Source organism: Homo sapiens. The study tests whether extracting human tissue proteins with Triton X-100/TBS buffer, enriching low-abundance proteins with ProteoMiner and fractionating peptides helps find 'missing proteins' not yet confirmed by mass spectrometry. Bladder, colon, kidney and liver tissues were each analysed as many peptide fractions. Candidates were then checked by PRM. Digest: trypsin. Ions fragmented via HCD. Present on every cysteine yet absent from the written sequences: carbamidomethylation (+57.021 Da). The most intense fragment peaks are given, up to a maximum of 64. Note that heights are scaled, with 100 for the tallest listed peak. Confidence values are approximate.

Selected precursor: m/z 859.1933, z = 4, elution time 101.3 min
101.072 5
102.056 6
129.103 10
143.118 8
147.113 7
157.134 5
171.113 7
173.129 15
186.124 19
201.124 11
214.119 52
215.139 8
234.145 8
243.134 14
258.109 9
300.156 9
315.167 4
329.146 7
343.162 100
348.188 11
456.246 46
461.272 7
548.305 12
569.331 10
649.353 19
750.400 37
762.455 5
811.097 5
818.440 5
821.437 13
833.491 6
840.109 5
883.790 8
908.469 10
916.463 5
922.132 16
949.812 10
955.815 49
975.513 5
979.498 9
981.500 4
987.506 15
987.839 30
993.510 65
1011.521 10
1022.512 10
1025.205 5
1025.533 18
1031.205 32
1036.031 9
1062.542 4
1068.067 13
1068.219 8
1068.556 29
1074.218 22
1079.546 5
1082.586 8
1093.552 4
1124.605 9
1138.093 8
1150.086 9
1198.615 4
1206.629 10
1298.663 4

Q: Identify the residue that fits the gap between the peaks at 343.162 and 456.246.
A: Difference 113.084, in line with leucine or isoleucine (L/I) (residue mass 113.084).

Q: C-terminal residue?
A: Lysine, K.

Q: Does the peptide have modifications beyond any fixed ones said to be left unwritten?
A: Yep: carbamylation on the N-terminus.

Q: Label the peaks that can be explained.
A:
| m/z | ion |
|---|---|
| 102.056 | Imm-E |
| 129.103 | y1-H2O |
| 147.113 | y1 |
| 173.129 | int. LS-CO |
| 186.124 | a2 |
| 201.124 | int. LS |
| 214.119 | b2 |
| 215.139 | int. LT |
| 234.145 | y2 |
| 243.134 | int. IE |
| 315.167 | a3 |
| 343.162 | b3 |
| 348.188 | y3 |
| 456.246 | b4 |
| 461.272 | y4 |
| 548.305 | y5 |
| 569.331 | b5 |
| 649.353 | y6 |
| 750.400 | y7 |
| 811.097 | y22^3 |
| 821.437 | y8 |
| 840.109 | y23^3 |
| 883.790 | y24^3 |
| 908.469 | y9 |
| 922.132 | y25^3 |
| 955.815 | y26^3 |
| 975.513 | y18^2 |
| 993.510 | y27^3 |
| 1022.512 | y10 |
| 1031.205 | y28^3 |
| 1074.218 | y29^3 |
| 1093.552 | b19^2 |
| 1138.093 | y21^2 |
| 1150.086 | b20^2 |
| 1206.629 | b21^2 |
| 1298.663 | b23-NH3^2 |

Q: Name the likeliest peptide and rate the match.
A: [Carbamyl]-GIEILTDMSRPVELSDRETLLNSATTSLNSK (confidence 0.99)

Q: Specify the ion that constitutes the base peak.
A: m/z 343.162 = b3; the first 3 residues (GIE), charge 1+.

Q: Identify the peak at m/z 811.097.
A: The peak at m/z 811.097 is the ion y22^3, which here means the last 22 residues (RPVELSDRETLLNSATTSLNSK), charge 3+.